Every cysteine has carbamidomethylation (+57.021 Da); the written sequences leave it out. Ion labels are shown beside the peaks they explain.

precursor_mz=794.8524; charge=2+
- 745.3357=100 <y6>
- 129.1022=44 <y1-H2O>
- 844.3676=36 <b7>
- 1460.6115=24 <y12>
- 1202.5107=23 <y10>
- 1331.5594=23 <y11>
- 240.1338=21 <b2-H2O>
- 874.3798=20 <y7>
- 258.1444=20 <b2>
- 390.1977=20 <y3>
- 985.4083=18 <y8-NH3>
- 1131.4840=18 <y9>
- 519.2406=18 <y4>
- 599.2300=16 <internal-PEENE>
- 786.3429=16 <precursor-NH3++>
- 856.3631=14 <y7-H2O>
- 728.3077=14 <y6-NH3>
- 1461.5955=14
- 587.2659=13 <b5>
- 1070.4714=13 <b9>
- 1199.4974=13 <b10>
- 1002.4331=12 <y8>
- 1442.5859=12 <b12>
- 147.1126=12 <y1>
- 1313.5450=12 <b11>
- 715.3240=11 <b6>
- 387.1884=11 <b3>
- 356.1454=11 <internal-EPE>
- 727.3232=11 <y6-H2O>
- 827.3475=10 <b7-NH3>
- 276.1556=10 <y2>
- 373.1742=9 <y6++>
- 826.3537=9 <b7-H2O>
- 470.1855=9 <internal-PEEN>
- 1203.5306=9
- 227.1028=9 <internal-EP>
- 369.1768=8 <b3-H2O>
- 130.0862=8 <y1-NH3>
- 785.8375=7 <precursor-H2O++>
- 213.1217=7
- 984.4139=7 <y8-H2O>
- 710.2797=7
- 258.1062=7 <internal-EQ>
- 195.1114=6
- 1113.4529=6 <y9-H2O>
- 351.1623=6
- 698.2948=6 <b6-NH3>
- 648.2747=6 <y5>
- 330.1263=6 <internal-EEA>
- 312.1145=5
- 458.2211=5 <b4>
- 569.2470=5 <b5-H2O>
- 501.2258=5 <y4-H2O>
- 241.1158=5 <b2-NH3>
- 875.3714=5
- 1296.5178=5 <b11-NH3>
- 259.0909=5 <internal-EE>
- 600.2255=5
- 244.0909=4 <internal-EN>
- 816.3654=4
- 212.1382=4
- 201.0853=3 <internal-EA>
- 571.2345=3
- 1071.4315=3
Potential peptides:
#1 KEEAEQEPEENEK: 99%
Elemental formula: C64H101N17O30; Mass error: +0.1 ppm; Bonds covered: 12 of 12; Residues the ladder does not order: none

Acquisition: Sample species: Mytilus edulis. Experimental condition: material: digestive gland mitochondria; extract: phosphoprotein enrichment; treatment: hypoxia-reoxygenation (10 min anoxia, 15 min reoxygenation). Proteolysis was carried out with trypsin. For these measurements the instrument was Q Exactive.